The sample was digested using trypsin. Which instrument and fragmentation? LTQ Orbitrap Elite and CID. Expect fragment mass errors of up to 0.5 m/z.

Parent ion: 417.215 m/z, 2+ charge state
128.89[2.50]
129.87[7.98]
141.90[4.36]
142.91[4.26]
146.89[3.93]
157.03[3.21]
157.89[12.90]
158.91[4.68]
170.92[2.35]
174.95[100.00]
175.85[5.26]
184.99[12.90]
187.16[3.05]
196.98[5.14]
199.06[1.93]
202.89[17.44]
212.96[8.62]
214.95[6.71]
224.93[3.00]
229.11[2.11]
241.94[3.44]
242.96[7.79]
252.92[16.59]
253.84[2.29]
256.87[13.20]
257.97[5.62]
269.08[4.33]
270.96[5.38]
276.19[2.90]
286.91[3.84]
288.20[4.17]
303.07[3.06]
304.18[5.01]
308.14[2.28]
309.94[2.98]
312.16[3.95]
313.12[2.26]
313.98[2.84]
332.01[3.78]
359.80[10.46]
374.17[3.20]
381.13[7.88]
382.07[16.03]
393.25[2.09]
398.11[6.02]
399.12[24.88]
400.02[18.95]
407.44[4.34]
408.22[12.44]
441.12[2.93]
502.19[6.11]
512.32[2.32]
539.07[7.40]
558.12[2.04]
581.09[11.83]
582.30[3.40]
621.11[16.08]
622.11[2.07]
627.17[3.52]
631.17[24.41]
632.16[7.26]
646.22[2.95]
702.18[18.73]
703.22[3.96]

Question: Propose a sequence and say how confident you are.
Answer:
1) MAEQAGVK (0.99)

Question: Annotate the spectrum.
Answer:
a2	174.95
y6	631.17
y7	702.18
b2	202.89
b2-H2O	184.99
parent-H2O^2	408.22
y6+i	632.16
y5	502.19
y7+i	703.22
y1	146.89
b3	332.01
y4	374.17
y3	303.07
b3-H2O	313.98